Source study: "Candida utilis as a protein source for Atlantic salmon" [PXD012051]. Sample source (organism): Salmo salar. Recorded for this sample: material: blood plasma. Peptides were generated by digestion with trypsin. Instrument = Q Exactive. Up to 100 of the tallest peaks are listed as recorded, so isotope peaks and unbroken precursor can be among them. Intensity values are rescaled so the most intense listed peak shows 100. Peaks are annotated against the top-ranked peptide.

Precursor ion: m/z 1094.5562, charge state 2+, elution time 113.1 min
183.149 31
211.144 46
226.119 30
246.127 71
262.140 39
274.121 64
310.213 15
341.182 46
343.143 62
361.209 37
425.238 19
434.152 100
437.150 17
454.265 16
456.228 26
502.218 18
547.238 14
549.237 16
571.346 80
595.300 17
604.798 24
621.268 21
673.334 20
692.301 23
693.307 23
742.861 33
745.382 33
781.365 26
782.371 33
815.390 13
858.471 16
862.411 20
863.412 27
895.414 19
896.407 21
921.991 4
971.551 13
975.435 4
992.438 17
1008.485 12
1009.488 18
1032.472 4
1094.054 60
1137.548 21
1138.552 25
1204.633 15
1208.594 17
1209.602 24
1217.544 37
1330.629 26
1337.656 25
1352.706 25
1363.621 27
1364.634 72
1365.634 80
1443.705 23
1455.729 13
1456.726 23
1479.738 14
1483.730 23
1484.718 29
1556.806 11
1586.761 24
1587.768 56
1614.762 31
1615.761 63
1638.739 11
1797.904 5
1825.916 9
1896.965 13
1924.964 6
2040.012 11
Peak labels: 815.390 is y7, 1217.544 is y11, 1330.629 is y12 +I, 1443.705 is y13 +I, 1556.806 is y14 +I, 1896.965 is y17 +PDK, 745.382 is b7, 858.471 is b8 +I, 971.551 is b9 +I
Possible peptides: {"AGYPDKIIIGMDVAASEFYK": 0.90}
Molecular formula: C101H154N22O30S
Calculated mass: 2187.0922 Da
Precursor mass error: +2.6 ppm
Intensity explained: 9%
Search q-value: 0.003
Measured neutral mass: 2187.098 Da
Residues the ladder does not order: A1-Y3, P4-K6, G10-V13, A14-K20